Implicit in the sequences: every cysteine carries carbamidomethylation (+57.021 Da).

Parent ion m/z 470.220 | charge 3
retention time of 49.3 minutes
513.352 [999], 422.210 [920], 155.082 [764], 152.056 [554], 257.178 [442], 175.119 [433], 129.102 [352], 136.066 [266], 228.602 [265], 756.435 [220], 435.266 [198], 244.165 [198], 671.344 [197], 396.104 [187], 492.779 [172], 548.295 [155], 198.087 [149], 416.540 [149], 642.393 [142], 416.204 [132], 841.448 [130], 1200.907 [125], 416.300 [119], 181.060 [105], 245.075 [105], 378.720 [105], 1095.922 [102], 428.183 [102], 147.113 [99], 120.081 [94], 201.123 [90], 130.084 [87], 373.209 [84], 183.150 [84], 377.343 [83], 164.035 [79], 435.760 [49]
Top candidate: S(ph)QEDLNEPIKR
Probability correct: 99%
PTMs: phosphorylation on S1; Formula: C55H94N17O24P; Protein: CLIP-associating protein 1 (CLASP1, Q7Z460); Protein positions: 1196-1206; Organism: Homo sapiens
Peak labels: y1 175.119, y3 416.300, y4 513.352, y4²⁺ 257.178, y5 642.393, y6 756.435, y6²⁺ 378.720, y7²⁺ 435.266, y8²⁺ 492.779, y9-H2O²⁺ 548.295, b2-H3PO4 198.087

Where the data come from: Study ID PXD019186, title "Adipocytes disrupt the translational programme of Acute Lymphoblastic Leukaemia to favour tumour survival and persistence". Organism(s): Homo sapiens. Sample details: strain: Nalm-6; material: leukaemia cells isolated from co-culture; health: acute lymphoblastic leukaemia; medium: RPMI 1640 with 10% FBS; extract: phosphopeptides (TiO2 enrichment). Enzyme: trypsin. Instrument | Q Exactive.